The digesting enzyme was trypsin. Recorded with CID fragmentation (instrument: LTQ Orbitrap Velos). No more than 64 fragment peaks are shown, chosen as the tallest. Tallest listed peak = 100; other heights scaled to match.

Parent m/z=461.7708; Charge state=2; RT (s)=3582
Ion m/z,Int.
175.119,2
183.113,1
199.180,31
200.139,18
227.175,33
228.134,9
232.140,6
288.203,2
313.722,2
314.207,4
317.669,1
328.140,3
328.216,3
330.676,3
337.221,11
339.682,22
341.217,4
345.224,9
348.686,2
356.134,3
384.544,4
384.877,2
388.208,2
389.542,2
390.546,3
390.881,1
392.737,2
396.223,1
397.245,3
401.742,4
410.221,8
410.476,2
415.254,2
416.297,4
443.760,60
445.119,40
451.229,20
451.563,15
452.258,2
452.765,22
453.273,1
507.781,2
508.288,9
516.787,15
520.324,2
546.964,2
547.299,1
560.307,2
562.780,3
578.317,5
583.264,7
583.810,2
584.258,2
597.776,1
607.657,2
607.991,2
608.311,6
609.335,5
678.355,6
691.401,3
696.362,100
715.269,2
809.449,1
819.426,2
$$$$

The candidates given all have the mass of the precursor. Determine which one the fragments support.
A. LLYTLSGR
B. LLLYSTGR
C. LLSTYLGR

Choice C, LLSTYLGR.

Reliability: 99%
Fragment annotation: 175.119 y1 | 199.180 a2 | 227.175 b2 | 232.140 y2 | 314.207 b3 | 339.682 y6-18^2 | 345.224 y3 | 348.686 y6^2 | 396.223 y7-18^2 | 397.245 b4-18 | 415.254 b4 | 452.765 p-18^2 | 508.288 y4 | 560.307 b5-18 | 578.317 b5 | 609.335 y5 | 678.355 y6-18 | 691.401 b6 | 696.362 y6 | 809.449 y7